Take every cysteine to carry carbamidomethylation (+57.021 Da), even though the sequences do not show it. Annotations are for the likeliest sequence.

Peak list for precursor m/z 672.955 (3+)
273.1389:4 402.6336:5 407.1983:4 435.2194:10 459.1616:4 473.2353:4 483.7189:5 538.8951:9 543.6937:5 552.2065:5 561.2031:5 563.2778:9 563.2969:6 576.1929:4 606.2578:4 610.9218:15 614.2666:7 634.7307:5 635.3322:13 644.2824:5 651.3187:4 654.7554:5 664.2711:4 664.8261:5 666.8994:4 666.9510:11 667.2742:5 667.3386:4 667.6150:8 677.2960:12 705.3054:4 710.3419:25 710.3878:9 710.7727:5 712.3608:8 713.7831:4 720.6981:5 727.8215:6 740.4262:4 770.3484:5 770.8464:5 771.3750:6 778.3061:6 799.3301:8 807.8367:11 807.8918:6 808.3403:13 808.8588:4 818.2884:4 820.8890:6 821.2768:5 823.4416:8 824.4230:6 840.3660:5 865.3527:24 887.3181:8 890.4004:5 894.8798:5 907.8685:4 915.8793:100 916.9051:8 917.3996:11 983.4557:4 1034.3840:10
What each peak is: -
Leading candidate: unknown
Measured neutral mass: 2015.843 Da

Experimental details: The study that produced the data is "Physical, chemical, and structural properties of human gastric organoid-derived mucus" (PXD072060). Organisms in this study: Homo sapiens and Sus scrofa domesticus. Recorded for this sample: material: bioengineered gastric mucus (organoid air-liquid interface monolayer); strain: gastric organoid. The protease used was trypsin. Which instrument? Bruker Daltonics timsTOF series.